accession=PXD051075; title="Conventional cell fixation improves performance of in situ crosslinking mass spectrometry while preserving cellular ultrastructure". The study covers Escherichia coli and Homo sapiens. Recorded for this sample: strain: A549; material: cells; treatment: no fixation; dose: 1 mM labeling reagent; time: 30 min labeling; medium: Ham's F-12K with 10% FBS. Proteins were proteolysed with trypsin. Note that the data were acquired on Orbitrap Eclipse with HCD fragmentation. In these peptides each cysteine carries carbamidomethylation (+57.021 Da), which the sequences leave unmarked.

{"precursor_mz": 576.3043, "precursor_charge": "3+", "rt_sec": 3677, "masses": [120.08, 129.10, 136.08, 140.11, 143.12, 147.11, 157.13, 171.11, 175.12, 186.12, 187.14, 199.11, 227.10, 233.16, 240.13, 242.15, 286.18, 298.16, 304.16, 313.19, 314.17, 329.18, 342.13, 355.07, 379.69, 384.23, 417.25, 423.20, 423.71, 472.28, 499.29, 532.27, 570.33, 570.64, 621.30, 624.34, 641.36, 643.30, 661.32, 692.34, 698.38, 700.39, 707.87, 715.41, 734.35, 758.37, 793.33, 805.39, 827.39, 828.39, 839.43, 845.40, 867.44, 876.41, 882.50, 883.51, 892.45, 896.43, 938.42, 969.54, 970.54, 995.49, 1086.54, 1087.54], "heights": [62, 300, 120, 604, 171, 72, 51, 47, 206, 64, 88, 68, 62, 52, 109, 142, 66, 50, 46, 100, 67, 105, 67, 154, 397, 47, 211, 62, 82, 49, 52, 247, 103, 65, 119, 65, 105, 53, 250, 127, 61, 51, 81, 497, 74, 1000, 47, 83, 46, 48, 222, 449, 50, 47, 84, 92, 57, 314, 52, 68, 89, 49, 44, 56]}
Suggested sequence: KELQAAGK[Propionyl]SPEDLER, 0.90
Calculated monoisotopic mass: 1725.8897 Da
Precursor error: +0.8 ppm
Intensity explained: 52%
Protein's organism: Homo sapiens
Precursor neutral mass: 1725.891 Da
Residues the ladder does not order: K1-Q4
Peaks accounted for:
175.12 y1
199.11 PE-CO internal
227.10 PE internal
240.13 b2-H2O
242.15 LQ internal
304.16 y2
313.19 LQA internal
329.18 GK[Propionyl]S internal
342.13 PED internal
379.69 y6(2+)
384.23 LQAA internal
417.25 y3
423.20 y7(2+)
499.29 b4
532.27 y4
570.33 b5
624.34 b6-NH3
641.36 b6
643.30 y5-H2O
661.32 y5
698.38 b7
758.37 y6
827.39 y7-H2O
828.39 y7-H2O iso1
845.40 y7
882.50 b8
883.51 b8 iso1
969.54 b9
1086.54 y9
1087.54 y9 iso1